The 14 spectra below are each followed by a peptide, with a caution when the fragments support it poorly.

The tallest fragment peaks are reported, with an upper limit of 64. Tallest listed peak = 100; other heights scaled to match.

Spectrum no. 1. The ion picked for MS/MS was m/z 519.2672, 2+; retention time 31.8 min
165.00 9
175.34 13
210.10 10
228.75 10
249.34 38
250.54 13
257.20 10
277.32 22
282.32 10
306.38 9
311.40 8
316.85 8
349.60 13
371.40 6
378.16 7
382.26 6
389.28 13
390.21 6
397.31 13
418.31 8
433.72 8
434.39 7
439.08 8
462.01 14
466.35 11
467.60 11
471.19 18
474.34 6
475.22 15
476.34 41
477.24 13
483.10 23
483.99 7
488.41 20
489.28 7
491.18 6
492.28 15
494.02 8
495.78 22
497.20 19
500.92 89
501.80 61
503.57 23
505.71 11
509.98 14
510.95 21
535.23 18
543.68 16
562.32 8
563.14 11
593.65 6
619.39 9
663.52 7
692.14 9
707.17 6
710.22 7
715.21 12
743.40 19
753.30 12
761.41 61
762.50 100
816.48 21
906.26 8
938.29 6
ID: ILTFSAN(deam)DR
Certainty: 0.20
Lower-ranked matches: YLDGLTAER - 0.05
Another sequence also explains some of the peaks.
Marked peaks for the first candidate: 175.34 -> y1, 282.32 -> y5++, 475.22 -> b4, 476.34 -> y4, 477.24 -> y4 isotope, 562.32 -> b5, 563.14 -> y5, 710.22 -> y6

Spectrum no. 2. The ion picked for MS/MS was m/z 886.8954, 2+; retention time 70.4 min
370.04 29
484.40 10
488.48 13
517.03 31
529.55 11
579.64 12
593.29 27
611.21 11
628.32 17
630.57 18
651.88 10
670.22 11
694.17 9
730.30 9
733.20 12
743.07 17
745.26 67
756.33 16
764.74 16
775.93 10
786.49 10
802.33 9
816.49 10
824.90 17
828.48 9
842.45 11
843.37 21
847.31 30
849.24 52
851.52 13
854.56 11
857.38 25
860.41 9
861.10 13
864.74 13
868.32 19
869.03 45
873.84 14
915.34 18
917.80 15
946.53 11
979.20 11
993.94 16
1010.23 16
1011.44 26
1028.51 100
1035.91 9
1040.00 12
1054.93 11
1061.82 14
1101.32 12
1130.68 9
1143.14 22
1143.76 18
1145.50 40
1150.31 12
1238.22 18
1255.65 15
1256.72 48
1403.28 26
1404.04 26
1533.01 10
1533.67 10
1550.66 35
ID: LWDNVDDGLDLFM(ox)FG
Certainty: 0.99
Explained intensity: 36%
Marked peaks: 370.04 -> y3, 517.03 -> y4, 611.21 -> b5-NH3, 628.32 -> b5, 743.07 -> b6, 745.26 -> y6, 915.34 -> y8 or b8, 1011.44 -> b9-NH3, 1028.51 -> b9, 1145.50 -> y10, 1256.72 -> b11, 1533.67 -> b13-NH3, 1550.66 -> b13

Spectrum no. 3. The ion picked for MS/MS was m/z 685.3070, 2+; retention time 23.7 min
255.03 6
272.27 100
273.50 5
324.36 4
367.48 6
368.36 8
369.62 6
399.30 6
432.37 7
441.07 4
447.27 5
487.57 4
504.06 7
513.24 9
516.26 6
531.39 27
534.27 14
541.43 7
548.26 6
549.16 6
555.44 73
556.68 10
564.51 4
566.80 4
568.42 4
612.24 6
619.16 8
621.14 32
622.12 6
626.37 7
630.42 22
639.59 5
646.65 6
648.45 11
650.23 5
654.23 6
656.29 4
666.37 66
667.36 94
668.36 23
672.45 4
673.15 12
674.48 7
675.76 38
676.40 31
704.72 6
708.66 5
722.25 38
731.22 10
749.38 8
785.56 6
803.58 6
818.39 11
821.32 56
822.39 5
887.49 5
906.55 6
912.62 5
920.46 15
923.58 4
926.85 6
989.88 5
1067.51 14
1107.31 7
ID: GTGSFVVTSSM(ox)SGH
Certainty: 0.95
Explained intensity: 32% | Source protein: NADP-dependent mannitol dehydrogenase like protein (BN1708_002214, A0A0G4NH77)
Marked peaks: 447.27 -> y4, 516.26 -> y5-H2O, 531.39 -> b6-H2O, 534.27 -> y5 or y10++, 621.14 -> y6, 622.12 -> y6 isotope, 630.42 -> b7-H2O, 648.45 -> b7, 676.40 -> p-H2O++, 722.25 -> y7, 749.38 -> b8, 818.39 -> b9-H2O, 821.32 -> y8, 822.39 -> y8 isotope, 920.46 -> y9, 923.58 -> b10, 1067.51 -> y10

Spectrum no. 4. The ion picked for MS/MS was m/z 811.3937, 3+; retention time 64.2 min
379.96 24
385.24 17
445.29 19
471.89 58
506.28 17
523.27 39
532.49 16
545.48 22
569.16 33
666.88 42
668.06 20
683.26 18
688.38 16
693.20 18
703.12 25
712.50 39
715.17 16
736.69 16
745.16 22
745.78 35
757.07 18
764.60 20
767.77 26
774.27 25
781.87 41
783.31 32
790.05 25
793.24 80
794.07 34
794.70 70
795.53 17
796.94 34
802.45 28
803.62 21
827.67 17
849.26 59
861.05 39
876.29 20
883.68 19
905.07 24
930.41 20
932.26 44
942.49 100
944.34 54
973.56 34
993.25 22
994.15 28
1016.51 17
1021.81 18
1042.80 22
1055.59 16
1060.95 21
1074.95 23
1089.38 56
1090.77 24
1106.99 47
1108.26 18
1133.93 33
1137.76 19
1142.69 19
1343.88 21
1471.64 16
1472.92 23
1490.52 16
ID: none found

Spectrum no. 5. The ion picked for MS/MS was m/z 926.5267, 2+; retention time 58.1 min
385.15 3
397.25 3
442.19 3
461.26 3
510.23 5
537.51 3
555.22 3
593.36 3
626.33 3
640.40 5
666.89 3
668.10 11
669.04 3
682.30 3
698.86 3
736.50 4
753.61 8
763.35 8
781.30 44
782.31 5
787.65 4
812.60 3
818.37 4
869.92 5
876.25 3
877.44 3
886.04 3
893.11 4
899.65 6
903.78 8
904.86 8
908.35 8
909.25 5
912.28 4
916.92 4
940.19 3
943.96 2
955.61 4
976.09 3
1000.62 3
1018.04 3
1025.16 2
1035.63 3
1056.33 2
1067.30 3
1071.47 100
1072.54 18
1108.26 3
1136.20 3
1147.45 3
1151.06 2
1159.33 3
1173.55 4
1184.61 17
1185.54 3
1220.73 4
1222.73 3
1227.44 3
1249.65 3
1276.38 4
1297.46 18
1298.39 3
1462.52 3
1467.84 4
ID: IGVDGILIPTGE(me)VLANEK
Certainty: 0.30
Lower-ranked matches: IGVDGILIPTGEVLANE(me)K - 0.05
Too few site-determining ions to place the modification firmly.
Marked peaks for the first candidate: 385.15 -> b4, 442.19 -> b5, 461.26 -> y4, 555.22 -> b6, 668.10 -> b7, 669.04 -> b7 isotope, 763.35 -> b8-H2O, 781.30 -> b8, 782.31 -> b8 isotope, 1071.47 -> y10, 1072.54 -> y10 isotope, 1184.61 -> y11, 1185.54 -> y11 isotope, 1297.46 -> y12, 1298.39 -> y12 isotope, 1467.84 -> y14

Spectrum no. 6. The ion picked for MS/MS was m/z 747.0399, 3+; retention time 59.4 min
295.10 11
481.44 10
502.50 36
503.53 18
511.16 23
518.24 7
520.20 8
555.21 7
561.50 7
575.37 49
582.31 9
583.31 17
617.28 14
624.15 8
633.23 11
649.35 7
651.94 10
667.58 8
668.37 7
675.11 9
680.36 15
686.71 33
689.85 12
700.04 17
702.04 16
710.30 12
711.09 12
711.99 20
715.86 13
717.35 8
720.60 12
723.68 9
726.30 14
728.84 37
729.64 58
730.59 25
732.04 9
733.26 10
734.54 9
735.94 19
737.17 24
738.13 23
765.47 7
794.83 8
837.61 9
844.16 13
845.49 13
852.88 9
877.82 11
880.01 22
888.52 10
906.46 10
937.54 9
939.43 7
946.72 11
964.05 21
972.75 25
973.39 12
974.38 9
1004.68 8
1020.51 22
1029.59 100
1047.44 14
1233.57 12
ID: VGDAPAPASADPGPVGTGAVAWLY
Certainty: 0.90
Explained intensity: 23%
Marked peaks: 295.10 -> y2, 481.44 -> y3, 511.16 -> b6, 651.94 -> b15++, 680.36 -> b16++, 794.83 -> b19++, 837.61 -> b10, 880.01 -> b21++, 937.54 -> y9, 964.05 -> b22-H2O++, 1029.59 -> b23++

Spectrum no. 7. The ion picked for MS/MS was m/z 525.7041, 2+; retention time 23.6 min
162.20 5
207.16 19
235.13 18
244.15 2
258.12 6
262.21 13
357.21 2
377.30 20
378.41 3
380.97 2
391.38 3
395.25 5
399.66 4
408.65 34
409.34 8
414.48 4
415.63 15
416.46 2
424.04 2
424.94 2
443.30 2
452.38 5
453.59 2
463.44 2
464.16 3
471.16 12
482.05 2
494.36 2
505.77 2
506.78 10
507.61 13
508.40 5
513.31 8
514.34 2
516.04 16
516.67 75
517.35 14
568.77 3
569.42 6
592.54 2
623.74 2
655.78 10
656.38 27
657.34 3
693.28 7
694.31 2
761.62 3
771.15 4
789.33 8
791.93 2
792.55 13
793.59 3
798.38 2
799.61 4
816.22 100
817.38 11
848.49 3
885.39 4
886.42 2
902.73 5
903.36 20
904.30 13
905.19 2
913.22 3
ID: FSC(cam)SC(cam)FN(deam)K
Certainty: 0.99
Explained intensity: 64%
Marked peaks: 207.16 -> a2, 235.13 -> b2, 262.21 -> y2, 377.30 -> b3-H2O, 378.41 -> b3-H2O isotope, 391.38 -> y3-H2O, 395.25 -> b3, 408.65 -> y6++, 409.34 -> y3, 452.38 -> y7++, 464.16 -> b4-H2O, 516.67 -> p-H2O++, 569.42 -> y4, 656.38 -> y5, 657.34 -> y5 isotope, 789.33 -> b6, 798.38 -> y6-H2O, 816.22 -> y6, 817.38 -> y6 isotope, 885.39 -> y7-H2O, 903.36 -> y7

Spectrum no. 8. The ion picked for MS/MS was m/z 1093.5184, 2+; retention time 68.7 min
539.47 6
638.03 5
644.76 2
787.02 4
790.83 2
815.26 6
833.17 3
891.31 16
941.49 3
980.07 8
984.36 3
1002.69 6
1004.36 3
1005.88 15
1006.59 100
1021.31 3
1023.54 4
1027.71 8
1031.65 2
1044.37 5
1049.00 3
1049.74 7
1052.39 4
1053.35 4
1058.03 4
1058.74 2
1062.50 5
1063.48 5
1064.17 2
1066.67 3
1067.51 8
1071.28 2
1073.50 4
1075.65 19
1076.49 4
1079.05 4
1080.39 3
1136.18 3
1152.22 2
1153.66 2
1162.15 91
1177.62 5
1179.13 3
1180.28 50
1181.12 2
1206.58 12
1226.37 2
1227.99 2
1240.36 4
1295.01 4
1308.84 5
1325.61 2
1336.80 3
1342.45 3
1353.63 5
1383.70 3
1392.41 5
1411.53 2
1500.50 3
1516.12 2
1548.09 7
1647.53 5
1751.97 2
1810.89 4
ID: (fo)-LDDLNSFFTVDPGVVYNDK
Certainty: 0.85
Explained intensity: 59%
Marked peaks: 638.03 -> y5, 815.26 -> b7-H2O, 833.17 -> b7, 891.31 -> y8, 1006.59 -> y9, 1053.35 -> a9, 1064.17 -> b9-NH3, 1162.15 -> b10-H2O, 1180.28 -> b10, 1181.12 -> b10 isotope, 1206.58 -> y11, 1353.63 -> y12, 1392.41 -> b12, 1500.50 -> y13, 1647.53 -> b15

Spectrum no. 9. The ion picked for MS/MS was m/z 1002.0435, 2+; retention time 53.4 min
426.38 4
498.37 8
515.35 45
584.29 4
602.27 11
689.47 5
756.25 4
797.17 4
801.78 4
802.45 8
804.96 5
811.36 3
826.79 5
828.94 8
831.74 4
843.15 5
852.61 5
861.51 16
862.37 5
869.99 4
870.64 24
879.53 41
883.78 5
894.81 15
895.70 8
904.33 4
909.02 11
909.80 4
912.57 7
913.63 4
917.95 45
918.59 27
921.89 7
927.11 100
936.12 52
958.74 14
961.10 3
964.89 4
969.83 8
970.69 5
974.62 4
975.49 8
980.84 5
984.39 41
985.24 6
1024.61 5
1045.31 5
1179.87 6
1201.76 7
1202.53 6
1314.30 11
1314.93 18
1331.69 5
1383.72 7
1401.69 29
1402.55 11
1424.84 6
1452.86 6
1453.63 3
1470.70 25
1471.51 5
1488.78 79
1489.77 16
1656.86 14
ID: no confident match

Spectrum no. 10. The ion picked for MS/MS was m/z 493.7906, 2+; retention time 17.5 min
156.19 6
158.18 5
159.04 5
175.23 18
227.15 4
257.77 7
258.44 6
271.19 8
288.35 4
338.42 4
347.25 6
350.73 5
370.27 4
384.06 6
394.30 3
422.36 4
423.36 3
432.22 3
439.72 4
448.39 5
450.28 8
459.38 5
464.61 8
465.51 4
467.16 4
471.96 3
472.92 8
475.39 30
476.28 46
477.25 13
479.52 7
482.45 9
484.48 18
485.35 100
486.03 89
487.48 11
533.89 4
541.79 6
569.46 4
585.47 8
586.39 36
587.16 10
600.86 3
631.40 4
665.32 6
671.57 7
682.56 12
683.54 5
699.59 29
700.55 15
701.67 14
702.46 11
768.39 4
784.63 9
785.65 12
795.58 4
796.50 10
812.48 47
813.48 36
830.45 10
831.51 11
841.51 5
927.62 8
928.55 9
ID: RQ(deam)SNVILR
Certainty: 0.95
Explained intensity: 26%
Marked peaks: 158.18 -> y1-NH3, 175.23 -> y1, 271.19 -> y2-NH3, 288.35 -> y2, 459.38 -> a4, 487.48 -> b4, 569.46 -> b5-NH3, 586.39 -> b5, 682.56 -> b6-NH3, 699.59 -> b6, 700.55 -> b6 isotope, 795.58 -> b7-NH3, 812.48 -> b7, 830.45 -> y7

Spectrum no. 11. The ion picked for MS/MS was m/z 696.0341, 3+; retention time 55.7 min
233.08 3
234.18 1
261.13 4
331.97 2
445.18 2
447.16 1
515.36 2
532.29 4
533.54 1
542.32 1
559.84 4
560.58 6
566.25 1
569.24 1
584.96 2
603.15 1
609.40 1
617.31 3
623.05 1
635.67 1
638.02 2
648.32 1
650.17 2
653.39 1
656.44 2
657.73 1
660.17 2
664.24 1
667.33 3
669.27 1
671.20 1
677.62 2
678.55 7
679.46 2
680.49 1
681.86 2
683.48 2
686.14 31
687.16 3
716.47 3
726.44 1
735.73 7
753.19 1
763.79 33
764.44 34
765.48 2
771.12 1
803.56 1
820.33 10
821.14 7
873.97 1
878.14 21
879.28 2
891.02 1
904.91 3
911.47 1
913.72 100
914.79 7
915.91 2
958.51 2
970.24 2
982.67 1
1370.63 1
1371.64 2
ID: FLADLGVPFEDE(me)GTHVVVK
Certainty: 0.15
Lower-ranked matches: FLADLGVPFE(me)DEGTHVVVK - 0.10
Too few site-determining ions to place the modification firmly.
Marked peaks for the first candidate: 233.08 -> a2, 261.13 -> b2, 532.29 -> a5, 617.31 -> b6, 686.14 -> y12++, 716.47 -> b7, 735.73 -> y13++, 763.79 -> y14++, 820.33 -> y15++, 878.14 -> y16++, 913.72 -> y17++

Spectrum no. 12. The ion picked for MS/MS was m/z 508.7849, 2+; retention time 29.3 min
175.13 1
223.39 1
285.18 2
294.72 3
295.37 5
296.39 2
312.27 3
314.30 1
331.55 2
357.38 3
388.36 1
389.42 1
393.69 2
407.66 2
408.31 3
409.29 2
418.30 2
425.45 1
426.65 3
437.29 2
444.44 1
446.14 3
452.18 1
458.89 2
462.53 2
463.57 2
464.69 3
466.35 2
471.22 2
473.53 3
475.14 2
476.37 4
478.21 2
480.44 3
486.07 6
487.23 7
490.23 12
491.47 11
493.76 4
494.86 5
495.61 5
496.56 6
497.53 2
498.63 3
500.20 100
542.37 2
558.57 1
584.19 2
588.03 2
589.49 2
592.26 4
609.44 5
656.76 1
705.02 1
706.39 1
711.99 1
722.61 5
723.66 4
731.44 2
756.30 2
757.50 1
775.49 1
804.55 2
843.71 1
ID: (fo)-HELIALHR
Certainty: 0.90
Explained intensity: 44%
Marked peaks: 312.27 -> y2, 496.56 -> y4, 497.53 -> y4 isotope, 500.20 -> p-H2O++, 609.44 -> y5, 722.61 -> y6

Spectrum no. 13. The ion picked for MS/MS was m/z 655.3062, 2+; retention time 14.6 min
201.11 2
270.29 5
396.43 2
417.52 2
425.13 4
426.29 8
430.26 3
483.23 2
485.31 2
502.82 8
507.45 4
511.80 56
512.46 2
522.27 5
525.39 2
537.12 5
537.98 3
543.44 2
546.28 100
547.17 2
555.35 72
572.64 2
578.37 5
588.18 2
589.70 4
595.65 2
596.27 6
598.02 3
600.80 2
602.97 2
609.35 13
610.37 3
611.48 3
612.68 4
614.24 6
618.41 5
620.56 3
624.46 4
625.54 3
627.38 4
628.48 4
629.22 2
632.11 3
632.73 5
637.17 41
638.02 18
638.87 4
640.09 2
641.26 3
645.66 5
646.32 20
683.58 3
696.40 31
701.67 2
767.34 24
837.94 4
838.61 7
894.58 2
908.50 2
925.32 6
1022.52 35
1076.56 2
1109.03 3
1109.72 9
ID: ISSPSAASSC(pam)NSK
Certainty: 0.70
Marked peaks: 201.11 -> b2, 270.29 -> b3-H2O, 511.80 -> y10++, 522.27 -> y4, 525.39 -> b6-H2O, 546.28 -> y11-H2O++, 555.35 -> y11++, 596.27 -> b7-H2O, 609.35 -> y5, 610.37 -> y5 isotope, 614.24 -> b7, 646.32 -> p-H2O++, 696.40 -> y6, 767.34 -> y7, 925.32 -> y9, 1022.52 -> y10, 1076.56 -> b11, 1109.72 -> y11

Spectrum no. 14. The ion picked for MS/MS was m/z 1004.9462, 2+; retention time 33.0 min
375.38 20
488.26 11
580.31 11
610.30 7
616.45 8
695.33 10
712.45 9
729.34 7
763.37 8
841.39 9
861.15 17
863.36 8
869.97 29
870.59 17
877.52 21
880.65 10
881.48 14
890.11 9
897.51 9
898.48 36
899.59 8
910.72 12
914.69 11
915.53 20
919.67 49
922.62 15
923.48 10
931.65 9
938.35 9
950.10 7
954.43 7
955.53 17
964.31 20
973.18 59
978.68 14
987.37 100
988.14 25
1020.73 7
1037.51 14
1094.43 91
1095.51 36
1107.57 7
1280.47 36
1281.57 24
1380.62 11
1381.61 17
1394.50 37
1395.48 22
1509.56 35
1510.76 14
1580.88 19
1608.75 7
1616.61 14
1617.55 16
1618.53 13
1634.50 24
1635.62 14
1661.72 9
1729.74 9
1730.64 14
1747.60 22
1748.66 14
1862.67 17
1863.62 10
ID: GNVGTADNWGC(cam)NM(ox)QIIDK
Certainty: 0.99
Explained intensity: 54%
Marked peaks: 375.38 -> y3, 488.26 -> y4, 616.45 -> y5, 729.34 -> b8, 763.37 -> y6, 841.39 -> y14++, 869.97 -> y15++, 877.52 -> y7, 915.53 -> b9, 919.67 -> y16++, 954.43 -> b10-H2O, 1037.51 -> y8, 1094.43 -> y9, 1095.51 -> y9 isotope, 1280.47 -> y10, 1281.57 -> y10 isotope, 1394.50 -> y11, 1395.48 -> y11 isotope, 1509.56 -> y12, 1616.61 -> b15-H2O, 1617.55 -> b15-NH3, 1618.53 -> b15-NH3 isotope, 1634.50 -> b15, 1635.62 -> b15 isotope, 1729.74 -> b16-H2O, 1730.64 -> b16-NH3, 1747.60 -> b16, 1748.66 -> b16 isotope, 1862.67 -> b17, 1863.62 -> b17 isotope

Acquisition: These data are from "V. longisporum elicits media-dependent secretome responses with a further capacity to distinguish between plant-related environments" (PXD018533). Species of origin: Verticillium longisporum. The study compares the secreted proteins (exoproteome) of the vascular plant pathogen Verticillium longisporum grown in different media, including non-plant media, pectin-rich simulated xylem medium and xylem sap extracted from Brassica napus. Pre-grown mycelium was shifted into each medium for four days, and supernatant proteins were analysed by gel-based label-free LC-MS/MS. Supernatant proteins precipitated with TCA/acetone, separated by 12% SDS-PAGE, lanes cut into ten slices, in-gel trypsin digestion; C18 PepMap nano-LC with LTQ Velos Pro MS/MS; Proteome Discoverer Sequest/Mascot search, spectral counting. The sample: strain: Vl43; material: culture supernatant (exoproteome); medium: simulated xylem medium; time: 4 days in test medium after 4 days pre-culture. Proteolysis was carried out with trypsin. Data were collected with CID fragmentation on LTQ Orbitrap Velos. Expect fragment mass errors of up to 0.5 m/z.